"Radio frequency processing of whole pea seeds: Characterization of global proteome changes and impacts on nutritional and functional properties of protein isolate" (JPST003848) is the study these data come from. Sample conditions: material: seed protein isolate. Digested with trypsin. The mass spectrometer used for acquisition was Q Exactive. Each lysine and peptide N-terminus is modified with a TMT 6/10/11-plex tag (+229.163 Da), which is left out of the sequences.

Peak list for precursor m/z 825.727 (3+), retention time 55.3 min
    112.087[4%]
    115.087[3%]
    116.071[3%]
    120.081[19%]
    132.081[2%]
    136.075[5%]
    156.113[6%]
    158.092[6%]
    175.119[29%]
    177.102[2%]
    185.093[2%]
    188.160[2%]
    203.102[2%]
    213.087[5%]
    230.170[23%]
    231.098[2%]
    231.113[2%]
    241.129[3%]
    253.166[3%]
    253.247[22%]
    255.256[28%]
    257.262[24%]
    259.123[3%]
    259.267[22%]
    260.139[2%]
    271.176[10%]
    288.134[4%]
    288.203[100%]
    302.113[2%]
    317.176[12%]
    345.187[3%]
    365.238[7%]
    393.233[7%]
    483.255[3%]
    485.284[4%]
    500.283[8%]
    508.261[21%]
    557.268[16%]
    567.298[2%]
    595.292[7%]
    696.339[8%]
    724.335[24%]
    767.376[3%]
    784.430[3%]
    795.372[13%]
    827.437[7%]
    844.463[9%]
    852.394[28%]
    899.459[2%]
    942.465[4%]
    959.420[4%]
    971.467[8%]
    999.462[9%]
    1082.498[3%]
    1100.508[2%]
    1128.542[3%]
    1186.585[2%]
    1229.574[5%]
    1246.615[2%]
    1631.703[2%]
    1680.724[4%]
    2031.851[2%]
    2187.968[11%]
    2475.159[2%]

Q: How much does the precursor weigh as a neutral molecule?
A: Using (m/z − 1.00728) × 3, the mass is 2474.159 Da.

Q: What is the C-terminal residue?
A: It is arginine (R).

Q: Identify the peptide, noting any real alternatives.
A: YDSEAGFTETWDSTRPDLR
Estimated probability: 99%
Other possibilities: n/a

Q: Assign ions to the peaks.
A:
  112.087 imm R-NH3
  120.081 imm F
  136.075 imm Y
  158.092 y1-NH3
  175.119 y1
  185.093 internal PD-CO
  203.102 internal TE-CO
  213.087 internal PD
  230.170 tag ion
  231.098 internal TE
  260.139 internal TW-CO
  271.176 y2-NH3
  288.134 internal TW
  288.203 y2
  302.113 internal WD
  345.187 internal STR
  365.238 a1
  393.233 b1
  483.255 y4-NH3
  500.283 y4
  508.261 b2
  567.298 a3
  595.292 b3
  696.339 a4
  724.335 b4
  767.376 a5
  795.372 b5
  827.437 y7-NH3
  844.463 y7
  852.394 b6
  942.465 y8-NH3
  971.467 a7
  999.462 b7
  1082.498 b8-H2O
  1100.508 b8
  1128.542 y9-NH3
  1246.615 y10
  1631.703 b12
  2187.968 b17
  2475.159 prec

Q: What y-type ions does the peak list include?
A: y1, y2, y4, y7 and y10.

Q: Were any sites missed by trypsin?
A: None were missed.

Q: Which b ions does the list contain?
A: b1, b2, b3, b4, b5, b6, b7, b8, b12 and b17.